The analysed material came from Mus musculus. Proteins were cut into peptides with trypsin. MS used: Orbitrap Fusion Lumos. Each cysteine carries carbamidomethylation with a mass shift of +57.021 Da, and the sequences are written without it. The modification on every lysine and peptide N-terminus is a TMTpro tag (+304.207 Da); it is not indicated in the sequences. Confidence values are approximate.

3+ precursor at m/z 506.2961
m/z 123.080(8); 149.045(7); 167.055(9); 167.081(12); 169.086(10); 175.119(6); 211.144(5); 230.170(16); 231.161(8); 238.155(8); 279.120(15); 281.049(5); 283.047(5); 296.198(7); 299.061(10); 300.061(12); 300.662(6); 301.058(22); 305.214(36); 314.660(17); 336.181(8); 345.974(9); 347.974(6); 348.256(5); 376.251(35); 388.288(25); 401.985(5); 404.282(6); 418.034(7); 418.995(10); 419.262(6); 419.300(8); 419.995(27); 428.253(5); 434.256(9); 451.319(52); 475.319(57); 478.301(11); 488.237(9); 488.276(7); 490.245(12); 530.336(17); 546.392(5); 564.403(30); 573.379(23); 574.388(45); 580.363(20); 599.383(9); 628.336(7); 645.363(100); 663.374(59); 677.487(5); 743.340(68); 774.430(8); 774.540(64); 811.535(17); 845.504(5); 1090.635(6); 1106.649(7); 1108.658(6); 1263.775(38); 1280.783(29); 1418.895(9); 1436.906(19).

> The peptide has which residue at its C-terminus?
Residue: lysine (K).

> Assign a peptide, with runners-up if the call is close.
RS(ph)DPLLK (0.99)

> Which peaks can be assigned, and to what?
mz,ion
451.319,y1
564.403,y2
677.487,y3
774.540,y4
231.161,b1++
314.660,b2++
743.340,b3
546.392,y2-H2O
530.336,b2-H3PO4
645.363,b3-H3PO4
428.253,b5-H3PO4++
305.214,intact tag

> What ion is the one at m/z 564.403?
It is y2 at m/z 564.403: the last 2 residues (LK), charge 1+.